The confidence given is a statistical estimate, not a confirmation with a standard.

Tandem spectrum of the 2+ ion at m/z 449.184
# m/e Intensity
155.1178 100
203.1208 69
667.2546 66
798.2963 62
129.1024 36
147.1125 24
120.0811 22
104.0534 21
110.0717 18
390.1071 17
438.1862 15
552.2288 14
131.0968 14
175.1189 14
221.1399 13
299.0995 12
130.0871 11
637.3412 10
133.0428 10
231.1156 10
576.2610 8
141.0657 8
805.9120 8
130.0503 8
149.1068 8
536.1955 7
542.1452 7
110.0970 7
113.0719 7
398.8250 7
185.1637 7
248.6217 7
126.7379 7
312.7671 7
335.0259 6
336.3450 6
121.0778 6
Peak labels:
y1 +K: 147.1125
y3 +C(cam)M: 438.1862
y4 +N: 552.2288
y5 +D: 667.2546
y6 +M: 798.2963
b2 +VM: 231.1156
y1-H2O: 129.1024
y1-NH3: 130.0871
a2: 203.1208
internal DNC(cam): 390.1071
imm. M: 104.0534
imm. C(cam): 133.0428
Best hit: VMDNC(cam)MK - very high
Modified residues: carbamidomethylation on C5 | Formula: C34H60N10O12S3 | Bond coverage: 5 of 6 | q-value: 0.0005 | Species: Physcomitrium patens | Residues the ladder does not order: C5-M6

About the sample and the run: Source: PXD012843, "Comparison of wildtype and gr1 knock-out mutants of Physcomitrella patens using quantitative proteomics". Sample organism: Physcomitrium patens. Experimental condition: material: protonema; treatment: high light; time: 1 h; mixed genotypes: wild type background (plastid roGFP2 sensor line) and gr1 knockout. Protease: trypsin. How were the spectra acquired? On Q Exactive, using HCD.